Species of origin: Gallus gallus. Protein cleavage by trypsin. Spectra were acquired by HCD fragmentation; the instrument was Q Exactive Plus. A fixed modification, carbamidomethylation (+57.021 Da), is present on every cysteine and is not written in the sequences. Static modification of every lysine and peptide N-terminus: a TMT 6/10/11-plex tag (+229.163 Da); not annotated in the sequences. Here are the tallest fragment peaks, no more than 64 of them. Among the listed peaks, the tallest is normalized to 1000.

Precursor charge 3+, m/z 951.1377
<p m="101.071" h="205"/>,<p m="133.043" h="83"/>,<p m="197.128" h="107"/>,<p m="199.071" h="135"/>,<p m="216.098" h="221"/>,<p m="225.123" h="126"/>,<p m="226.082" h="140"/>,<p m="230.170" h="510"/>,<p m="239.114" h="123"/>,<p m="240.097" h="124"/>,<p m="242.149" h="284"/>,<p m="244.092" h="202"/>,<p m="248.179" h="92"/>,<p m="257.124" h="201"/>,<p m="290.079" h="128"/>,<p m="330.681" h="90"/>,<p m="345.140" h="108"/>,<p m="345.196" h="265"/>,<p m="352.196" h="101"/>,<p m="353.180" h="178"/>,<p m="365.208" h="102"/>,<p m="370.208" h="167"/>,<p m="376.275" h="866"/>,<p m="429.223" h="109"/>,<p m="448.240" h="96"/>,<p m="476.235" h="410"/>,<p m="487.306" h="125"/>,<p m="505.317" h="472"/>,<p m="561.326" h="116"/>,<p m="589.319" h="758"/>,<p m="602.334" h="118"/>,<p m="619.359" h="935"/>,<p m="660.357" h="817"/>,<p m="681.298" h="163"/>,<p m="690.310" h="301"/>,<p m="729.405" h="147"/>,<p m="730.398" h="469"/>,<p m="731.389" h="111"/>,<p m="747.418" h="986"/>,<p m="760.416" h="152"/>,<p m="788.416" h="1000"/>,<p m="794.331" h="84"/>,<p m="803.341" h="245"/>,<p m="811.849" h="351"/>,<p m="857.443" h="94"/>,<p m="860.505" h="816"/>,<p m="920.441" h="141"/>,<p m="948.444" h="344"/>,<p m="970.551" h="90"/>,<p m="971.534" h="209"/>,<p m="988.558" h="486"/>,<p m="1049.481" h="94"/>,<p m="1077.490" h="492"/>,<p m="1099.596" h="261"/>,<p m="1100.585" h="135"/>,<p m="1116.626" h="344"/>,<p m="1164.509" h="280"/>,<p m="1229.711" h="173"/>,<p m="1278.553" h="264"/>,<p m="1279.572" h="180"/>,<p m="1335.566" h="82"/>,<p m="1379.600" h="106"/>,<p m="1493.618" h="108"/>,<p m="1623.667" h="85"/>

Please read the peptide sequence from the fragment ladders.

Precursor m/z = 951.1377, charge = 3+, neutral mass = 2850.391 Da.

y ions, from the C-terminus, starting at water plus a proton (19.018):
y1 376.275: +357.257 = K(+229.16)
y2 505.317: +129.042 = E
y3 619.359: +114.042 = N
y4 747.418: +128.059 = Q
y5 860.505: +113.087 = L/I
y6 988.558: +128.053 = Q
y7 1116.626: +128.068 = Q
y8 1229.711: +113.085 = L/I
How far from the last y ion to MH+? 1621.69 = a gap, left open

Starting from a proton (1.007), the b series reads from the N-terminus:
b1 345.196: +344.189 = D with the terminal +229.16
b2 476.235: +131.039 = M
b3 589.319: +113.084 = L/I
b4 660.357: +71.038 = A
b5 788.416: +128.059 = Q
b6 948.444: +160.028 = C(+57.02)
b7 1077.490: +129.046 = E
b8 1164.509: +87.019 = S
b9 1278.553: +114.044 = N
b10 1379.600: +101.047 = T

Between the cleavages of b 1379.600 and y 1229.711, by the precursor mass: 243.09 = a gap that fits D + Q, or E + N, or G + W (order open)

Reading, N- to C-terminus: DMLAQCESNT(243.09 Da)LQQLQNEK (unresolved stretches are given as masses). L = Leu or Ile.

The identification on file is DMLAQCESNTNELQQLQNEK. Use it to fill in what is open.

243.09 = NE (calculated 243.086)
Peptide mass: 2850.389 Da (calculated).

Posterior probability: 99%
Fragment matches:
- 788.416: b5
- 747.418: y4
- 619.359: y3
- 376.275: y1
- 660.357: b4
- 860.505: y5
- 589.319: b3
- 230.170: cleaved tag
- 1077.490: b7
- 988.558: y6
- 505.317: y2
- 730.398: y4-NH3
- 476.235: b2
- 1116.626: y7
- 948.444: b6
- 242.149: int. LQ
- 1164.509: b8
- 345.196: b1
- 1278.553: b9
- 1099.596: y7-NH3
- 216.098: int. NT
- 971.534: y6-NH3
- 101.071: immonium Q
- 244.092: int. NE
- 257.124: int. QQ
- 1229.711: y8
- 370.208: int. LQQ
- 760.416: a5
- 729.405: y4-H2O
- 226.082: int. NE-H2O
- 290.079: int. CE
- 487.306: y2-H2O
- 602.334: y3-NH3
- 561.326: a3
- 345.140: int. TNE
- 1379.600: b10
- 365.208: y4-H2O++
- 448.240: a2
- 970.551: y6-H2O
- 133.043: immonium C(cam)